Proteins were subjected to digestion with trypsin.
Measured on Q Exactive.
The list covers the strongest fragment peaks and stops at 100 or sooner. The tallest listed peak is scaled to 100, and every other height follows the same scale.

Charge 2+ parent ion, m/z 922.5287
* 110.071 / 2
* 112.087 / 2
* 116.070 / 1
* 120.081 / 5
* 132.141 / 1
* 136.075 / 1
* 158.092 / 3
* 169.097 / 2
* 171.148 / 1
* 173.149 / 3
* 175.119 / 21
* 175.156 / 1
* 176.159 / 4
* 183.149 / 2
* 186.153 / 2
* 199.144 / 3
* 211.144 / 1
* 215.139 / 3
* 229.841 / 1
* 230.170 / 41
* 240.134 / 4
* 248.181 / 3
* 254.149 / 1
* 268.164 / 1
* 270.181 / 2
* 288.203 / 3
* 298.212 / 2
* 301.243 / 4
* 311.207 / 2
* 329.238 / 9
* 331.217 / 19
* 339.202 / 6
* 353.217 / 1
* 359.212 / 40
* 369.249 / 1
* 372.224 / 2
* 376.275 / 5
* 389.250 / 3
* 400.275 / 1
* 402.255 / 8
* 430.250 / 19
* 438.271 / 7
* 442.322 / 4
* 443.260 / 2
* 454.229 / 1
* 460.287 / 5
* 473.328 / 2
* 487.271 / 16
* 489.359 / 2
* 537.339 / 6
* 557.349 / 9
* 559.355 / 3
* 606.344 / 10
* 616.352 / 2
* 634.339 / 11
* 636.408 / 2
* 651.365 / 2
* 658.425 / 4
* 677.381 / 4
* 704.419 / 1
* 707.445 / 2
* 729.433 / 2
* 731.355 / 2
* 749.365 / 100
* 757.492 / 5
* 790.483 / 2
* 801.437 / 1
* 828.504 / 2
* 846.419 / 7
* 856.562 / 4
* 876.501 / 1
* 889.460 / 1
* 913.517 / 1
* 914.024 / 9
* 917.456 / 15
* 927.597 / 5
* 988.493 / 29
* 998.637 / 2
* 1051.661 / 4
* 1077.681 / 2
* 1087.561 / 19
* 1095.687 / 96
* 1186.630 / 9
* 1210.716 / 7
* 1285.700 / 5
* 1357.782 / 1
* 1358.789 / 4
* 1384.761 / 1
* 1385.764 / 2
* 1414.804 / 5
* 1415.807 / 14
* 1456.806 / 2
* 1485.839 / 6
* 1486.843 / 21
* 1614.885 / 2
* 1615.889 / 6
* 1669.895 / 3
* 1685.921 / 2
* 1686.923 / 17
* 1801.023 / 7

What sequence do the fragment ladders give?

The precursor sits at m/z 922.5287 with charge 2+, so the neutral mass is 1843.043 Da.

y ions in order from the C-terminus, measured from water plus a proton (19.018):
y1 175.119: +156.101 = R
y2 288.203: +113.084 = L/I
y3 389.250: +101.047 = T
y4 460.287: +71.037 = A
y5 559.355: +99.068 = V
y6 658.425: +99.070 = V
y7 757.492: +99.067 = V
y8 856.562: +99.070 = V
y9 927.597: +71.035 = A
y10 998.637: +71.040 = A
y11 1095.687: +97.050 = P
y12 1210.716: +115.029 = D
y13 1357.782: +147.066 = F
y14 1414.804: +57.022 = G
y15 1485.839: +71.035 = A
Step from the last y ion to MH+: 358.21 = E with the terminal +229.16

b series, read from the N-terminus, beginning at a proton (1.007):
b1 359.212: +358.205 = E with the terminal +229.16
b2 430.250: +71.038 = A
b3 487.271: +57.021 = G
b4 634.339: +147.068 = F
b5 749.365: +115.026 = D
b6 846.419: +97.054 = P
b7 917.456: +71.037 = A
b8 988.493: +71.037 = A
b9 1087.561: +99.068 = V
b10 1186.630: +99.069 = V
b11 1285.700: +99.070 = V
b12 1384.761: +99.061 = V

(+229.16)-EAGFDPAAVVVVATIR matches; calculated mass 1843.041 Da. Note that the steps do not separate L from I.

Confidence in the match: 0.99
Peak labels:
ion	m/z
b_5	749.365
y_11	1095.687
whole tag	230.170
b_1	359.212
b_8	988.493
y_1	175.119
b_2	430.250
b_9	1087.561
a_1	331.217
b_3	487.271
b_7	917.456
b_4	634.339
a_4	606.344
b_10	1186.630
a_2	402.255
y_12	1210.716
b_6	846.419
int. PAAVV	438.271
y_15	1485.839
int. PAAV	339.202
int. PAAVVV	537.339
b_11	1285.700
y_14	1414.804
imm F	120.081
y_9	927.597
y_7	757.492
y_4	460.287
y_8	856.562
int. PAA	240.134
y_6	658.425
y_5	559.355
int. TI	215.139
int. VV	199.144
y_2	288.203
y_1-17	158.092
y_3	389.250
y_3-17	372.224
y_11-18	1077.681
b_5-18	731.355
int. VVV	298.212
int. AVV	270.181
int. PA	169.097
imm R-17	112.087
y_4-17	443.260
y_10	998.637
int. VV-28	171.148
int. AVVV	369.249
p-18^2+	913.517
y_13	1357.782
a_7	889.460
b_12	1384.761